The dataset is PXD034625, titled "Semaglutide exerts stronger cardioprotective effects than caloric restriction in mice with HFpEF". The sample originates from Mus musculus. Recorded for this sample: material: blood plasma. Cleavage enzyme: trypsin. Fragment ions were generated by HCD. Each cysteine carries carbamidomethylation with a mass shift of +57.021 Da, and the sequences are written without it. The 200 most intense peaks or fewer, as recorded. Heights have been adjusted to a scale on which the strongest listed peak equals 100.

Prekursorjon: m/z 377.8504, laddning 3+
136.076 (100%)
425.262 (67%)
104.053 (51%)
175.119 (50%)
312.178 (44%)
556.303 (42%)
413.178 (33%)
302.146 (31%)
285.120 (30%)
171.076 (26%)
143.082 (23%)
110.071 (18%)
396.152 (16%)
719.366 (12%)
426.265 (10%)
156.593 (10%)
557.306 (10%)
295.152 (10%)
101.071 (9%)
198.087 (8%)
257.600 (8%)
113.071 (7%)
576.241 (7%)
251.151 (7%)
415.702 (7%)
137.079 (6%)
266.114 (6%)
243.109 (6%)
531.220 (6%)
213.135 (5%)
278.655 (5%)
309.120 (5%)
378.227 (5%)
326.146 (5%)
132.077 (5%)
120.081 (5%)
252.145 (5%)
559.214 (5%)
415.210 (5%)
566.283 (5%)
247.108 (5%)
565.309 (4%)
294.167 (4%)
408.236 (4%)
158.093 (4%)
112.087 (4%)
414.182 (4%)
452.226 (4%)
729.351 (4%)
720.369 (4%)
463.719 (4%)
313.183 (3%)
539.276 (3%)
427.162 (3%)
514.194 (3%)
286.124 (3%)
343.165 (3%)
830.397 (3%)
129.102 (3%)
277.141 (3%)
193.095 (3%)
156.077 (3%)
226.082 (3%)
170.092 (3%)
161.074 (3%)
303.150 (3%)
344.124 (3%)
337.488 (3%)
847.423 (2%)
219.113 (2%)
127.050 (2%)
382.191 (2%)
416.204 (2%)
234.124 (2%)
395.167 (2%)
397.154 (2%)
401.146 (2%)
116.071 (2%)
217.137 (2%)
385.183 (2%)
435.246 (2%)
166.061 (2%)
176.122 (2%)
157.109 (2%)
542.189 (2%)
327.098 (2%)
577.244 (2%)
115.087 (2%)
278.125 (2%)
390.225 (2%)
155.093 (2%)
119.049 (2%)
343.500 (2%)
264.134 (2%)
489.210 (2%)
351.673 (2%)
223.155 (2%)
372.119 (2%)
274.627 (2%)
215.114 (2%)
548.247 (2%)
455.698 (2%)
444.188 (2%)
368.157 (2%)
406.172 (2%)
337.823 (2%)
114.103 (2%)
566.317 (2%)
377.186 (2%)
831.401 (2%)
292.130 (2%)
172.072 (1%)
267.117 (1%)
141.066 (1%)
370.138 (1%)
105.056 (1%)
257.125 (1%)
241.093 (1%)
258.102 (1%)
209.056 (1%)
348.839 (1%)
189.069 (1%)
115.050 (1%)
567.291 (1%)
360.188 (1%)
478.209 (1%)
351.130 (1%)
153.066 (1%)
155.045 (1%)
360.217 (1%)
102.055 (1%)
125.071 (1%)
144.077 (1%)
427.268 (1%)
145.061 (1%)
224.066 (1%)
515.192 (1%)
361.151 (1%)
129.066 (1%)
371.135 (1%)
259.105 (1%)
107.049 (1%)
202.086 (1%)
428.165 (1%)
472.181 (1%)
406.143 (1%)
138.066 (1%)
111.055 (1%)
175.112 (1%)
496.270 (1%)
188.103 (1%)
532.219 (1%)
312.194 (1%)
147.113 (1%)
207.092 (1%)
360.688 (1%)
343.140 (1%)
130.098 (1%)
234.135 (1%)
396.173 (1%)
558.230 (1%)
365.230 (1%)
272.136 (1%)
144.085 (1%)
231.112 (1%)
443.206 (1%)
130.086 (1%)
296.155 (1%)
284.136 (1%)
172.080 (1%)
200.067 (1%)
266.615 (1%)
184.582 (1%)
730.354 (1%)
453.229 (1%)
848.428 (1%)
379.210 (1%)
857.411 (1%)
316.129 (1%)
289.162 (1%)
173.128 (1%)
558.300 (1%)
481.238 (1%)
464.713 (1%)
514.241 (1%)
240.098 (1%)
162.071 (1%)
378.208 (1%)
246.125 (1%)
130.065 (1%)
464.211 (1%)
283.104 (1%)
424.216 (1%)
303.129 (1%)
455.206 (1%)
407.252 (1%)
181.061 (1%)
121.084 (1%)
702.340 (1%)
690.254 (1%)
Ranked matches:
- [Delta:H(2)C(2)]-SGNQYMLHR: highly likely
Modifications: an acetaldehyde adduct on the N-terminus | Theoretical neutral mass: 1130.5291 Da | Mass error: +0.2 ppm | Explained intensity: 71% | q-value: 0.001 | Protein's organism: Mus musculus | Neutral mass: 1130.529 Da
Fragment assignments: imm(Y) 136.076; y3 425.262; imm(M) 104.053; y1 175.119; y2 312.178; y4 556.303; b4 413.178; b3 285.120; b2 171.076; a2 143.082; imm(H) 110.071; b4-NH3 396.152; y5 719.366; y3 isotope 426.265; y2(2+) 156.593; y4 isotope 557.306; y2-NH3 295.152; imm(Q) 101.071; b5 576.241; int. LH 251.151; y6-NH3(2+) 415.702; imm(Y) isotope 137.079; int. NQ 243.109; y3(2+) 213.135; y4(2+) 278.655; b5-NH3 559.214; y2-H2O 294.167; y3-NH3 408.236; y1-NH3 158.093; imm(R-NH3) 112.087; b4 isotope 414.182; y5 isotope 720.369; y2 isotope 313.183; y4-NH3 539.276; b3 isotope 286.124; y6-NH3 830.397; y6 847.423; int. MLH 382.191; y6-NH3(2+) isotope 416.204; b4-H2O 395.167; b4-NH3 isotope 397.154; a4 385.183; y1 isotope 176.122; y1-H2O 157.109; b5 isotope 577.244; int. QY-CO 264.134; y5-NH3(2+) 351.673; int. LH-CO 223.155; int. NQ-CO 215.114; a5 548.247; int. NQY 406.172; y6-NH3 isotope 831.401; int. QY 292.130; int. GN 172.072; imm(M) isotope 105.056; a3 257.125; y5(2+) 360.188; b2-H2O 153.066; int. GN-CO 144.077; y3 2nd isotope 427.268; y5(2+) isotope 360.688; b4-H2O isotope 396.173; b5-H2O 558.230; a2 isotope 144.085; y2-NH3 isotope 296.155; b2 isotope 172.080; y6 isotope 848.428; y7(2+) 481.238; y6(2+) 424.216; y3-H2O 407.252; y5-NH3 702.340; b6-NH3 690.254